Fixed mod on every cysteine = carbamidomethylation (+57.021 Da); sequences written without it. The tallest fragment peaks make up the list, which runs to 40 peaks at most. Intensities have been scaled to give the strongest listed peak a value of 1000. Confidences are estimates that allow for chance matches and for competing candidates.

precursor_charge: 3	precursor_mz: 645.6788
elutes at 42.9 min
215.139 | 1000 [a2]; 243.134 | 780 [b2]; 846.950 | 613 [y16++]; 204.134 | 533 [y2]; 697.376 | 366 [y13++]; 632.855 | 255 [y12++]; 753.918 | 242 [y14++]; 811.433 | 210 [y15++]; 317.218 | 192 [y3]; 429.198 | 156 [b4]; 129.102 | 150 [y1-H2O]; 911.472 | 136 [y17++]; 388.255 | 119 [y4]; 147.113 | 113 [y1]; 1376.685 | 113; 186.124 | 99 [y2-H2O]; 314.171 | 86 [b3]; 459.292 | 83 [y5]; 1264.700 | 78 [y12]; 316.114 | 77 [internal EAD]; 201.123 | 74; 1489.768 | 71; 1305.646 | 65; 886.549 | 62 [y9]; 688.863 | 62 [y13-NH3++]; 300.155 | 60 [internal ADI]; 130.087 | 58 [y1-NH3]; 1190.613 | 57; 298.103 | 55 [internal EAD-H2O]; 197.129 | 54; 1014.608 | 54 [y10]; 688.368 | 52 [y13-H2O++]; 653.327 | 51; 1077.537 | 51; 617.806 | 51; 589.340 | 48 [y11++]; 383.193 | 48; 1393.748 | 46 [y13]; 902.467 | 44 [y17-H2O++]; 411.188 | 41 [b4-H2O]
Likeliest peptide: LEADIESYQSRLAAAIGK
Reliability: 99%
Modified residues: none
Calculated monoisotopic mass: 1934.0109 Da
Mass error: +1.9 ppm
Explained intensity: 90%
Bond coverage: 14 of 17
Order not fixed by the main ion series: S10-A13

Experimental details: Sample details: run type: standard. Acquired with HCD fragmentation. Material: synthetic peptides.